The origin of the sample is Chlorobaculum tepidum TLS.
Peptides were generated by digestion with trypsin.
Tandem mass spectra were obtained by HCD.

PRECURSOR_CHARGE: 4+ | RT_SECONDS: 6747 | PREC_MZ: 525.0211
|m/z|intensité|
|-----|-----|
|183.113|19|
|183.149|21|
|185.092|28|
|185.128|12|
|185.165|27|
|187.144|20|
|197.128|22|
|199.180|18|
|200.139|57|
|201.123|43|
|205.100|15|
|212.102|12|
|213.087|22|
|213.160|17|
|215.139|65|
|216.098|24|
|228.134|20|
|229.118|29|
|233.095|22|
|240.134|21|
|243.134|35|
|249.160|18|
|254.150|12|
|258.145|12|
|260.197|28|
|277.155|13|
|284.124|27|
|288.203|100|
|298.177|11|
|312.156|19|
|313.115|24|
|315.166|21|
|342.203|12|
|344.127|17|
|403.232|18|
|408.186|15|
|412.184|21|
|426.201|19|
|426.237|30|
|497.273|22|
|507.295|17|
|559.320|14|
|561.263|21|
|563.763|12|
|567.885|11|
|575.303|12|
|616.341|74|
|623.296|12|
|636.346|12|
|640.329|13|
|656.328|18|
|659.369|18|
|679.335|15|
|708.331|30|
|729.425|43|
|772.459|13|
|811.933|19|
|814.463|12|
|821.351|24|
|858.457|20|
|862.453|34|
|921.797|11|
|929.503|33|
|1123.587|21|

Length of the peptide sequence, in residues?
Its length is 19 residues.

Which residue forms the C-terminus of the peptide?
R, that is, arginine.

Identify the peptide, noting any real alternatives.
IEMTEEKLGHAELGGVDLR
Confidence: 99%

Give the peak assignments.
288.20 -> y2, 616.34 -> y6, 215.14 -> a2, 729.43 -> y7, 243.13 -> b2, 862.45 -> y16++, 929.50 -> y9, 1123.59 -> y11, 228.13 -> internal LGG, 811.93 -> y15++, 403.23 -> y3, 559.32 -> y5, 575.30 -> y16+++